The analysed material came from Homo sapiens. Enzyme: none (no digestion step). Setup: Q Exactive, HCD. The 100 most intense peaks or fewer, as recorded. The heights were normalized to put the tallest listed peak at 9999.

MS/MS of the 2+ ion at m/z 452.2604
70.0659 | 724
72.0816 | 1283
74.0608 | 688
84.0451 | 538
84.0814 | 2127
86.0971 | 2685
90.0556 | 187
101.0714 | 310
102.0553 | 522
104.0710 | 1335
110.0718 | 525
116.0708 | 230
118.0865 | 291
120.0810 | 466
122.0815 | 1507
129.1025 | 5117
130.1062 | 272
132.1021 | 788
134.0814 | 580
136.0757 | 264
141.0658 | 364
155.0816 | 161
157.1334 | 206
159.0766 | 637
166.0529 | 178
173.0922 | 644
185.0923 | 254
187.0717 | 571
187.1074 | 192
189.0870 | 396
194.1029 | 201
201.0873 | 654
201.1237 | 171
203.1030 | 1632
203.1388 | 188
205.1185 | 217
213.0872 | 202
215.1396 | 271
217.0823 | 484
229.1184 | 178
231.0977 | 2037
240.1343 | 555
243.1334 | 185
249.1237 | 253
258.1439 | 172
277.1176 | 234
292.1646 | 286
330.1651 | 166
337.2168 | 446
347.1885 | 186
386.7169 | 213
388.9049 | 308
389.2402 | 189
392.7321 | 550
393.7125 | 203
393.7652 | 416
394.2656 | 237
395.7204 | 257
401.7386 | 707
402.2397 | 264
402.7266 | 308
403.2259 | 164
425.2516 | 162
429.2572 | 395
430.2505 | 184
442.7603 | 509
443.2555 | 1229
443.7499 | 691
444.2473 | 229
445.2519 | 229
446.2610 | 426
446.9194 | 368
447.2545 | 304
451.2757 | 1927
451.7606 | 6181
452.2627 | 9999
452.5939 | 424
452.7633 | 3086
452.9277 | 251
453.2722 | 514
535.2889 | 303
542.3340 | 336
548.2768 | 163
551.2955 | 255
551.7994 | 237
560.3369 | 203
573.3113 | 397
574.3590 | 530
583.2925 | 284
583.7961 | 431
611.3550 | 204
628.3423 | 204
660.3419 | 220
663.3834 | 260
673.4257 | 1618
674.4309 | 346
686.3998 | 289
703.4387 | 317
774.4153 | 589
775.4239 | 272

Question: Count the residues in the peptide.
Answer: Its length is 8 residues.

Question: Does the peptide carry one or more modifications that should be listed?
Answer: No modifications to list.

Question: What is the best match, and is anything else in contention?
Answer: TEVKKDAL 95%

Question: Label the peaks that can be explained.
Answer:
| m/z | ion |
|---|---|
| 72.08 | immonium V |
| 74.06 | a1 |
| 84.05 | immonium E-H2O |
| 84.08 | immonium K-NH3 |
| 86.10 | immonium L/I |
| 102.06 | immonium E |
| 132.10 | y1 |
| 203.10 | a2 |
| 203.14 | y2 |
| 213.09 | b2-H2O |
| 231.10 | b2 |
| 330.17 | b3 |
| 337.22 | y6++ |
| 386.72 | b7++ |
| 392.73 | y7-H2O++ |
| 401.74 | y7++ |
| 402.24 | y7++ isotope |
| 443.26 | prec-H2O++ |
| 443.75 | prec-NH3++ |
| 444.25 | prec-NH3++ isotope |
| 446.26 | y4 |
| 452.26 | prec++ |
| 452.76 | prec++ isotope |
| 574.36 | y5 |
| 673.43 | y6 |
| 674.43 | y6 isotope |